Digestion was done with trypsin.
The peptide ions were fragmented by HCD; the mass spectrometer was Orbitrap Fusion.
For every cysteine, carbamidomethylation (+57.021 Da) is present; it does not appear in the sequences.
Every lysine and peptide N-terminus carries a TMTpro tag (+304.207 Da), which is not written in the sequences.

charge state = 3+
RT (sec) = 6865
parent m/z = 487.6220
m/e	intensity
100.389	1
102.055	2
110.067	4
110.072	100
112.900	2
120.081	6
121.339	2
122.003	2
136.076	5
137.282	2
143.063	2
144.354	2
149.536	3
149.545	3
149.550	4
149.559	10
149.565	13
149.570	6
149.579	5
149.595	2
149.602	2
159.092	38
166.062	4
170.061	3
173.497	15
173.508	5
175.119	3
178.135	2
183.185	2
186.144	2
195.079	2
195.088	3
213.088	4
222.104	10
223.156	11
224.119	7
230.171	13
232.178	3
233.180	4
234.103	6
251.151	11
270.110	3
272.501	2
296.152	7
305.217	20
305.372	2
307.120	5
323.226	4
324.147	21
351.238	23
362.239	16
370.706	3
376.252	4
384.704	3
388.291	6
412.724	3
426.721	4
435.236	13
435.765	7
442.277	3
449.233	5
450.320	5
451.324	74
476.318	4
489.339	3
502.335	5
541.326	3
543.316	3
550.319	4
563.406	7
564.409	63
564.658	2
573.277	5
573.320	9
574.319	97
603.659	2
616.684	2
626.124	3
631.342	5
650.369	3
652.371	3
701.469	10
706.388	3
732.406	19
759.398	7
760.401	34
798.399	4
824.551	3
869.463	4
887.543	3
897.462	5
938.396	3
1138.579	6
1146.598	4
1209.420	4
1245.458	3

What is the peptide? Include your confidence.
GPDWHLK
Estimated probability: 99%

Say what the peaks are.
y1 (451.324), y2 (564.409), y3 (701.469), y3²⁺ (351.238), y4 (887.543), y6²⁺ (550.319), b1 (362.239), b3 (574.319), b4 (760.401), b5 (897.462), b5²⁺ (449.233), y4-NH3²⁺ (435.765), a4 (732.406), a5 (869.463), PD internal (213.088), HL-CO internal (223.156), HL internal (251.151), WH-CO internal (296.152), WH internal (324.147), imm(H) (110.072), imm(W) (159.092), cleaved tag (305.217)

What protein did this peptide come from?
AHNAK nucleoprotein (Ahnak, E9Q616), residues 1246 to 1252.